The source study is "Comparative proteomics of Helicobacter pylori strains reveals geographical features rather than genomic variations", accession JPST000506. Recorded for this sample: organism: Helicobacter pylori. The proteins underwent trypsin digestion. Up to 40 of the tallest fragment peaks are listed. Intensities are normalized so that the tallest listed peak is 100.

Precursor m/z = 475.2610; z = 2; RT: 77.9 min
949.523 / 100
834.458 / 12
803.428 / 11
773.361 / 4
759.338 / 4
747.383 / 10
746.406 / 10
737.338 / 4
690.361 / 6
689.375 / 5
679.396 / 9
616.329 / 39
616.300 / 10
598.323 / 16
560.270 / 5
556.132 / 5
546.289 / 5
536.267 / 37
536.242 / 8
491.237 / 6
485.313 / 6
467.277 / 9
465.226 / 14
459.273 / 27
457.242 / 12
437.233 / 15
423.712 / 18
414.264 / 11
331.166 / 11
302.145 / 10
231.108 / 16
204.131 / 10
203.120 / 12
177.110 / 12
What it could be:
- GNVH(+57.02)APIGK, 0.90
Modified residues: carbamidomethylation on H4
Formula: C41H68N14O12
Calculated mass: 948.5141 Da
Precursor error: -7.0 ppm
Matched intensity: 23%
Cleavages seen: 5 of 8
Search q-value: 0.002
Interpreted peaks: 485.31 -> y5, 679.40 -> y6, 465.23 -> b4, 536.27 -> b5, 746.41 -> b7, 803.43 -> b8, 616.30 -> b6-NH3, 437.23 -> a4